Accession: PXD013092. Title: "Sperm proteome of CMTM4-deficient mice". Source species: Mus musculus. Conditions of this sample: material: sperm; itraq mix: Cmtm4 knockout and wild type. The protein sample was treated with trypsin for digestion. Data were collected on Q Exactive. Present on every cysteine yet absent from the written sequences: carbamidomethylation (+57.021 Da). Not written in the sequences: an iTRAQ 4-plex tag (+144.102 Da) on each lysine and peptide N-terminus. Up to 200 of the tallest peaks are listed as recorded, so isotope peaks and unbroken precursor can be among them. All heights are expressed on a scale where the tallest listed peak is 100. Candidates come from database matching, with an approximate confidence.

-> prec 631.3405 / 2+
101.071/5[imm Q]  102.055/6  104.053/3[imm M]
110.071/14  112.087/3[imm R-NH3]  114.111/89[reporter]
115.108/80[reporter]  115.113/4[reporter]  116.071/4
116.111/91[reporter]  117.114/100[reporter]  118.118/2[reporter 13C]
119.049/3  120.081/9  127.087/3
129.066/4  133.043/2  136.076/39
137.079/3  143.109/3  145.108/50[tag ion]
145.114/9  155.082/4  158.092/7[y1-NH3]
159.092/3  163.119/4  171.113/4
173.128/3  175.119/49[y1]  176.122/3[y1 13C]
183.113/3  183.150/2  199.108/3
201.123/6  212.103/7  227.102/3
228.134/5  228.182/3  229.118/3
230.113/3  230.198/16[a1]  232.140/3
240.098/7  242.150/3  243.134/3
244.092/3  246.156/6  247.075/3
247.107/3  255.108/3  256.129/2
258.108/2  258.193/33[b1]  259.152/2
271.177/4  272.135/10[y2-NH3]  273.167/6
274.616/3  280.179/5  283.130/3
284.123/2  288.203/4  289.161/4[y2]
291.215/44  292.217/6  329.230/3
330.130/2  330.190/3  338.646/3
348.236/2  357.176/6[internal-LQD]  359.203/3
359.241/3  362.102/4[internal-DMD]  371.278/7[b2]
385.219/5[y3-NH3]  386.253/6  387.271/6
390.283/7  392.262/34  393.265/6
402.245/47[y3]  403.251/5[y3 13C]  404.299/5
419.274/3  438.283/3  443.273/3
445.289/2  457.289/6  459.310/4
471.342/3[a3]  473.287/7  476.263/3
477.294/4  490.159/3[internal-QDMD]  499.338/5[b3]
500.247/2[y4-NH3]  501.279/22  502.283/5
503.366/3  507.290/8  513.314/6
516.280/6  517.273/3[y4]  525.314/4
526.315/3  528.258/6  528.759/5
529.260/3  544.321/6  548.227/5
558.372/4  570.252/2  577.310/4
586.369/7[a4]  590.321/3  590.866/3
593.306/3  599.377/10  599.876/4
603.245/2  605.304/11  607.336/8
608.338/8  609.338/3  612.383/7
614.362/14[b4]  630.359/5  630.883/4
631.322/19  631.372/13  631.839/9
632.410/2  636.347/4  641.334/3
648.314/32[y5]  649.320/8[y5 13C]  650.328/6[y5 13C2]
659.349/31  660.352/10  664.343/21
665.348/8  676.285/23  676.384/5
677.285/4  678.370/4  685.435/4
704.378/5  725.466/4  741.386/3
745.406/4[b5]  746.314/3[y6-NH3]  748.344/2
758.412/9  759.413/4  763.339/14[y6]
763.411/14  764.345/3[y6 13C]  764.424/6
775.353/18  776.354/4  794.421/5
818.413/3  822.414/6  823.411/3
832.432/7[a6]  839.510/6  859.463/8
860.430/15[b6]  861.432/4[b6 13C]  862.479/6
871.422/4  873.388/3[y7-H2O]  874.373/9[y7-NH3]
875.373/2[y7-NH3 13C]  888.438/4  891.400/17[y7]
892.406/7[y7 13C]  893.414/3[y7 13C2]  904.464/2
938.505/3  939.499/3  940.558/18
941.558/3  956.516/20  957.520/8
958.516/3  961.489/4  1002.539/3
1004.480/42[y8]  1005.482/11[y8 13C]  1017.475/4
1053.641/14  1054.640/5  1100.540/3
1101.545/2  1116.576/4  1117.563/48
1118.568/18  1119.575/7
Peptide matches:
1. LLQDMDINR | 0.99
PTMs: only the fixed ones
Matched intensity: 46%
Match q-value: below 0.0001
From protein: Lipopolysaccharide-responsive and beige-like anchor protein (Lrba, E9Q3Y4)
Protein's organism: Mus musculus
Precursor neutral mass: 1260.666 Da
Order not fixed by the main ion series: none